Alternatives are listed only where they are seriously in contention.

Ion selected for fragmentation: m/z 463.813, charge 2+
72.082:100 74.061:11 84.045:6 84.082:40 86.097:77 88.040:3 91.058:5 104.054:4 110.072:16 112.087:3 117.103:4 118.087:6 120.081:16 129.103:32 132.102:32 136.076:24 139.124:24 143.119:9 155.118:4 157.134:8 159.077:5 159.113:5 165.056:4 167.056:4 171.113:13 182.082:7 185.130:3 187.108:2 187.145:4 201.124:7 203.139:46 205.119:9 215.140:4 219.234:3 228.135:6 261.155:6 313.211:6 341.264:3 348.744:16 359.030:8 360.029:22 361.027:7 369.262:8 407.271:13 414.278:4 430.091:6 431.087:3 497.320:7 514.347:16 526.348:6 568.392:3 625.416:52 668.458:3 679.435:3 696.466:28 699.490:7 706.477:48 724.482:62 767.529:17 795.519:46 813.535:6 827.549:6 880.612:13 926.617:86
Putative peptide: VQRLKVAL [0.99]
Modified residues: none
Intensity explained: 65%
From protein: Dual E2 ubiquitin-conjugating enzyme/E3 ubiquitin-protein ligase BIRC6 (BIRC6, Q9NR09)
Residues: 1991-1998
Organism: Homo sapiens
Precursor neutral mass: 925.611 Da
Stretches of unproven order: R3-L4
Annotation: 72.082 = imm(V); 84.045 = imm(Q-NH3); 84.082 = imm(K-NH3); 86.097 = imm(L/I); 112.087 = imm(R-NH3); 132.102 = y1; 143.119 = int(VA-CO); 171.113 = int(VA); 185.130 = y2-H2O; 203.139 = y2; 228.135 = b2; 313.211 = b5++; 414.278 = y7++; 497.320 = b4; 526.348 = int(QRLK); 625.416 = b5; 699.490 = y6; 706.477 = b6-H2O; 724.482 = b6; 767.529 = a7; 795.519 = b7; 827.549 = y7; 926.617 = parent

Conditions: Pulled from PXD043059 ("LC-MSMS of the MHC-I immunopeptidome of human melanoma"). The sample originates from Homo sapiens. Sample details: extract: MHC class I immunoprecipitated peptides. Peptides analyzed as is, no protease digest. Recorded on orbitrap.